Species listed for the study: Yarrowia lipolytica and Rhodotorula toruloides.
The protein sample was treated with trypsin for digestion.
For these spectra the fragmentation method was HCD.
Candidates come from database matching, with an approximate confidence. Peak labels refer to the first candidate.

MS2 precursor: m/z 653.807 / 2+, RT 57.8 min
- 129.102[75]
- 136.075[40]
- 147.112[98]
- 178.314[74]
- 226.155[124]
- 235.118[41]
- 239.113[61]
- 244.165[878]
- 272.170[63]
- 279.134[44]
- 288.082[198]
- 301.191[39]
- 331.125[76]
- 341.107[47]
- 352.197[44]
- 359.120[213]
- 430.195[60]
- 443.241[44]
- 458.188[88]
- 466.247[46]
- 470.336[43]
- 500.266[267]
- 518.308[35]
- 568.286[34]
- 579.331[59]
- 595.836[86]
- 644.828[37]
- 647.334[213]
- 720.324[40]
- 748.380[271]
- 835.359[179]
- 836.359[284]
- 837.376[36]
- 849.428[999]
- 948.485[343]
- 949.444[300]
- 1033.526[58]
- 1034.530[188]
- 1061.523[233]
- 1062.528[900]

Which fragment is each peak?
y2 at 272.17, b3 at 288.08, a4 at 331.13, b4-H2O at 341.11, b4 at 359.12, a5 at 430.20, b5 at 458.19, y4 at 500.27, y5 at 647.33, y6 at 748.38, y7 at 849.43

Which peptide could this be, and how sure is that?
GDDAVTTFPMPR
Probability correct: 99%
Other possibilities: none close